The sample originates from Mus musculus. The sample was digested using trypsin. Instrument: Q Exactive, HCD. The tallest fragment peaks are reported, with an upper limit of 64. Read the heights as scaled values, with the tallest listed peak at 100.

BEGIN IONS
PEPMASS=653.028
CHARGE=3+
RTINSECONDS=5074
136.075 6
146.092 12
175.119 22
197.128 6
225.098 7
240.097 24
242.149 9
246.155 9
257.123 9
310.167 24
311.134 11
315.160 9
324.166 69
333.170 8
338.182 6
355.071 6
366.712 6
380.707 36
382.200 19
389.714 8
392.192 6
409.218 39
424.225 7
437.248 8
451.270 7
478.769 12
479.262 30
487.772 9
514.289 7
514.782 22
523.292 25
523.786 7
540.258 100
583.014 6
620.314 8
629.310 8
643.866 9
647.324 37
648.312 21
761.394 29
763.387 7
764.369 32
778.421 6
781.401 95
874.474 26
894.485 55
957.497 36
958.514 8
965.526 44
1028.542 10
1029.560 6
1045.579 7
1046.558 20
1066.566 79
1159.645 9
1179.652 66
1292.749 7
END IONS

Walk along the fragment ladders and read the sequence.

The neutral mass of the precursor (m/z 653.028, 3+) is 1956.062 Da.

y ladder, starting at 19.018 for water plus a proton, read from the C-terminus:
y1 175.119: +156.101 = R
y2 246.155: +71.036 = A
y3 409.218: +163.063 = Y
y4 540.258: +131.040 = M
y6 781.401: +241.143 = tentatively L/I + Q, order unknown
y7 894.485: +113.084 = L/I
y8 965.526: +71.041 = A
y9 1066.566: +101.040 = T
y10 1179.652: +113.086 = L/I
y11 1292.749: +113.097 = L/I
Difference between MH+ and the last y ion: 664.32 = an open gap

b series, N-terminal end first, starting from the mass of a proton (1.007):
b2 257.123: +256.116 = possibly Q + Q
b? 778.421: +521.298 = an open gap

Given the precursor mass, the b ion at 257.123 and the y ion at 1292.749 break bonds that are 408.20 apart: an open gap

Reading, N- to C-terminus: (256.116 Da)(408.20 Da)LLTAL(241.143 Da)MYAR (unresolved stretches are given as masses). Any L could be I.

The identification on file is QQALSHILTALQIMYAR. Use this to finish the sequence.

- QQ: calculated 256.117, observed 256.116
- ALSH: calculated 408.212, observed 408.20
- QI: calculated 241.143, observed 241.143
Calculated mass 1956.062 Da; observed 1956.062 Da.

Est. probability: 99%
Labelled peaks:
y1+ 175.119
y2+ 246.155
y3+ 409.218
y4+ 540.258
y6+ 781.401
y7+ 894.485
y8+ 965.526
y9+ 1066.566
y10+ 1179.652
y11+ 1292.749
b2+ 257.123
b6++ 333.170
b7+ 778.421
b7++ 389.714
y3-NH3+ 392.192
y6-NH3+ 764.369
b2-NH3+ 240.097
b3-NH3+ 311.134
b6-H2O+ 647.324
b6-NH3+ 648.312
b6-H2O++ 324.166
b7-NH3+ 761.394
b7-H2O++ 380.707
b8-NH3+ 874.474
b8-H2O++ 437.248
b9-H2O++ 487.772
b10-H2O+ 1045.579
b10-NH3+ 1046.558
b10-H2O++ 523.292
b10-NH3++ 523.786
b11-NH3+ 1159.645
b12-H2O++ 643.866
int. SH 225.098
int. LQ 242.149
int. LSH 338.182
Y immonium 136.075